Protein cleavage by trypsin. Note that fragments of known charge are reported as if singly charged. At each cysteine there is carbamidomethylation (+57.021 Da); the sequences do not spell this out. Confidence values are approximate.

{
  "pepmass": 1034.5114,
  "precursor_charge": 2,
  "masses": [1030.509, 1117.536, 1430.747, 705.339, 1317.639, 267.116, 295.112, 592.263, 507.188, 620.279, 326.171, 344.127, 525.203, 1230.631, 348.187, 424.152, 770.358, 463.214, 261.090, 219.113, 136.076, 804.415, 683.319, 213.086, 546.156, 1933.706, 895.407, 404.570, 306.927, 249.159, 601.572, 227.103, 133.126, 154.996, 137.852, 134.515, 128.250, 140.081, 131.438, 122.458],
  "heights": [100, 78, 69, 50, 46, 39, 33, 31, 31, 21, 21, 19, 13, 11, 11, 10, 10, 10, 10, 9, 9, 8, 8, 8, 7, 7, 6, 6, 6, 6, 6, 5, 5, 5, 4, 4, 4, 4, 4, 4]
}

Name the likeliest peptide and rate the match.
1) YMETIISLSPEVLEDNSK 0.99

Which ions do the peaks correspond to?
136.076 is imm Y, 227.103 is int. PE, 261.090 is int. ME, 267.116 is a2, 295.112 is b2, 326.171 is int. PEV, 348.187 is y3, 424.152 is b3, 463.214 is y4, 507.188 is b4-H2O, 525.203 is b4, 592.263 is y5, 620.279 is b5-H2O, 705.339 is y6, 804.415 is y7, 1030.509 is y9, 1117.536 is y10, 1230.631 is y11, 1317.639 is y12, 1430.747 is y13